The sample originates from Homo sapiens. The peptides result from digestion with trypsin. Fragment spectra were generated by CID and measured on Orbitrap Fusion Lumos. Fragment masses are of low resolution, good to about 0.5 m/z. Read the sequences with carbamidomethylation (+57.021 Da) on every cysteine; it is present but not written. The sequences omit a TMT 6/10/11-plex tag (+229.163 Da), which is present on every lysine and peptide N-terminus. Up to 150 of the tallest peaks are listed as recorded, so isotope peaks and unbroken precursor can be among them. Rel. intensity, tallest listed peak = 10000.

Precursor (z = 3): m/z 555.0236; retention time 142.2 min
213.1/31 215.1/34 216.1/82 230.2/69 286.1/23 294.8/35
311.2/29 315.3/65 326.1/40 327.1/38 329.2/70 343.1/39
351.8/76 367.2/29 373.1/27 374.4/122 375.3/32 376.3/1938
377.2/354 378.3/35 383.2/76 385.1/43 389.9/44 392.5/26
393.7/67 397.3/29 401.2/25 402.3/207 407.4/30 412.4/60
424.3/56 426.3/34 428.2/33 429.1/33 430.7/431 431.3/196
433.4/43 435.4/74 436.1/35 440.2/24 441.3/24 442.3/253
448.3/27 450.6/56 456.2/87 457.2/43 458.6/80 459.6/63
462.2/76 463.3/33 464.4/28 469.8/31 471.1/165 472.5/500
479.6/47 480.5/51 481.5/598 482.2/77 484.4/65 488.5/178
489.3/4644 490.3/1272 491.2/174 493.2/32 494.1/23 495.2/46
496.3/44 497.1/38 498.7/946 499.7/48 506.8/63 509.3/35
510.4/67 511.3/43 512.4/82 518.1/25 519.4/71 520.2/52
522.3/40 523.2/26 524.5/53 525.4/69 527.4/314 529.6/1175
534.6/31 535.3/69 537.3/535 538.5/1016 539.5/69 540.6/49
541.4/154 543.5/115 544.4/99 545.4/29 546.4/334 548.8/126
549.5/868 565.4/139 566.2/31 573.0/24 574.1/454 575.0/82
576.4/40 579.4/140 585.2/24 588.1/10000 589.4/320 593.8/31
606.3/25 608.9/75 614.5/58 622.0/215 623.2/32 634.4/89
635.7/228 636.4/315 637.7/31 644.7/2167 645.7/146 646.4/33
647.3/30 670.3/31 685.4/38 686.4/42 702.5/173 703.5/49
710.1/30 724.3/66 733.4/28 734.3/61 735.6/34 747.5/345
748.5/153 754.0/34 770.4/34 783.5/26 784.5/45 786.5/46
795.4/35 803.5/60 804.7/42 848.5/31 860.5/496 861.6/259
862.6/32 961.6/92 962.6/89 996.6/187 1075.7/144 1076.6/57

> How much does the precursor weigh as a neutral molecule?
Using (m/z − 1.00728) × 3, the mass is 1662.049 Da.

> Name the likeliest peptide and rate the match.
LQYIITNVLK (99%)

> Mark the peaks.
- 376.3: y1
- 377.2: y1 isotope
- 402.3: y5++
- 430.7: b5++
- 481.5: b6++
- 489.3: y2
- 490.3: y2 isotope
- 529.6: b7-H2O++
- 538.5: b7++
- 588.1: b8++
- 644.7: b9++
- 747.5: b4
- 748.5: b4 isotope
- 860.5: b5
- 861.6: b5 isotope

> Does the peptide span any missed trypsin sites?
No missed cleavages.

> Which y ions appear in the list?
y1, y2 and y5.